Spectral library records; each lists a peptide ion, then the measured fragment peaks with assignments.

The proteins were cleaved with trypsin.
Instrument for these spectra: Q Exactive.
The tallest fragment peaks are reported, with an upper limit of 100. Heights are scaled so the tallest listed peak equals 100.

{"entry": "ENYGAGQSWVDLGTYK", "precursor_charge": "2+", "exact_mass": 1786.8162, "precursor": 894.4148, "mz_array": [129.07,129.10,130.07,130.09,136.08,136.09,147.11,186.09,198.09,199.07,203.11,209.06,210.03,216.10,221.09,226.08,227.07,239.10,244.09,250.12,257.13,270.11,274.12,278.11,292.13,310.18,314.15,318.11,335.14,344.13,344.16,349.15,356.13,361.15,363.13,366.18,372.16,379.16,389.15,390.13,401.15,407.16,411.23,418.18,419.16,429.14,446.17,447.15,450.24,464.18,468.25,471.34,473.17,477.21,489.21,490.20,500.18,507.23,517.21,518.19,522.26,535.22,557.20,574.23,575.22,581.33,589.80,591.26,592.24,601.30,618.80,678.35,685.27,696.36,702.29,703.28,763.87,771.31,772.88,773.40,789.32,795.43,876.42,885.42,964.44,981.51,1050.52,1068.54,1179.58,1196.60,1218.58,1235.61,1236.60,1253.62,1307.66,1324.66,1363.67,1381.68,1544.74,1545.72], "intensity_array": [5,7,5,7,72,2,19,10,4,7,4,5,6,9,16,39,2,2,75,4,4,7,4,8,9,25,5,4,6,9,2,2,2,18,8,4,2,2,34,6,6,14,12,5,3,11,63,15,9,7,54,2,2,8,5,6,5,5,20,11,4,10,5,9,6,60,2,2,6,2,2,6,4,70,4,6,5,5,11,3,6,49,5,6,2,50,8,88,14,16,5,9,12,100,4,31,7,62,13,7], "assignment": ["internal GA","y1-H2O","","y1-NH3","immonium Y","","y1","internal GQ","","","","","","a2","internal YG","b2-H2O","b2-NH3","","b2","internal NY-CO","internal AGQ","","internal SW","internal NY","internal YGA","y2","internal GAGQ","","internal NYG","","","internal YGAG","","","","","","a3","b3-H2O","b3-NH3","","b3","y3","","","","b4-H2O","b4-NH3","y4-H2O","b4","y4","","","","","","","a5","b5-H2O","b5-NH3","","b5","","b6-H2O","","y5","y10-H2O 2+","","b6","","y11-NH3 2+","y6-H2O","","y6","b7-H2O","b7-NH3","y14-H2O 2+","","y14 2+","","b8-H2O","y7","","prec-H2O 2+","","y8","","y9","y10-NH3","y10","","y11-H2O","y11-NH3","y11","","y12","y13-H2O","y13","y14",""]}
Estimated confidence: 0.99

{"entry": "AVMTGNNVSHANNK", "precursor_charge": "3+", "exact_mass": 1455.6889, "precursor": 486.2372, "mz_array": [104.05,105.03,110.07,129.10,130.09,143.12,147.11,155.12,159.08,160.08,165.97,171.11,172.07,175.12,183.98,197.01,203.12,205.10,215.09,225.01,226.12,227.18,229.09,233.10,236.96,237.04,237.91,237.99,243.02,244.13,254.97,255.06,256.00,257.13,260.20,261.16,272.11,286.12,332.04,344.99,351.15,352.15,357.19,358.18,375.20,387.17,410.18,421.67,422.17,426.65,432.65,442.23,446.24,455.20,463.71,468.22,469.20,477.22,477.72,490.74,499.25,499.74,501.18,510.24,510.74,519.25,519.74,524.23,527.76,544.32,560.76,561.26,561.76,569.28,569.77,578.28,583.30,617.76,626.78,634.80,635.29,643.80,652.32,653.30,670.33,680.32,743.32,769.40,770.39,840.34,857.38,858.36,883.44,884.42,997.49,998.46,1037.47,1054.50,1155.54,1156.53], "intensity_array": [32,2,2,13,4,100,8,3,3,15,3,36,2,3,2,4,3,14,2,2,3,3,2,11,4,8,3,4,1,2,7,8,7,4,5,6,3,3,1,3,1,2,1,3,8,2,1,1,3,3,3,4,10,1,3,2,2,3,1,1,5,4,1,1,2,6,3,1,15,2,1,3,3,1,12,24,10,2,2,4,8,11,2,3,32,2,3,10,3,2,4,1,6,2,2,2,3,8,3,3], "assignment": ["immonium M","","immonium H","y1-H2O","y1-NH3","a2","y1","","internal TG","","","b2","internal GN","","","","","internal MT-CO","internal MT-H2O","","","","internal NN","internal MT","","","","","","y2-NH3","","","","","","y2","","internal GNN","","","","","y3-H2O","y3-NH3","y3","internal TGNN","internal SHAN","","","","","y8 2+","y4","","","","","","","y9-NH3 2+","y9 2+","","","","","y10-NH3 2+","","","y10 2+","","","","","y11-H2O 2+","y11-NH3 2+","y11 2+","y5","","","y12-H2O 2+","y12-NH3 2+","y12 2+","y6-H2O","y6-NH3","y6","","","y7","","","","","y8","","y9","","","y10","",""]}
Estimated confidence: 0.99

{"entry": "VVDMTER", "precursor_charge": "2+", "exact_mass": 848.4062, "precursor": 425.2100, "mz_array": [60.05,70.07,71.05,71.09,72.08,84.08,85.10,86.10,92.02,104.05,105.03,110.07,112.09,120.08,123.04,123.99,125.98,129.10,147.11,149.01,150.06,158.09,171.15,175.09,175.12,177.01,178.05,180.05,185.17,195.00,195.02,197.01,199.14,210.03,212.02,214.02,215.10,230.01,239.02,247.08,248.98,253.99,262.94,287.14,297.06,314.17,363.11,388.18,405.21,536.25,634.25,651.28,750.35,751.34], "intensity_array": [2,3,2,7,100,4,3,10,2,2,3,2,2,3,1,2,4,4,3,2,2,2,79,2,14,12,2,2,2,2,3,2,18,38,82,21,1,23,2,1,3,2,2,1,2,3,2,3,5,19,2,65,14,2], "assignment": ["","","","","immonium V","","","","","immonium M","","","immonium R-NH3","","","","","","","","","y1-NH3","a2","","y1","","","","","","","","b2","","","","internal VD","","","internal DM","","","","y2-NH3","","b3","","y3-NH3","y3","y4","y5-NH3","y5","y6",""]}
Estimated confidence: 0.99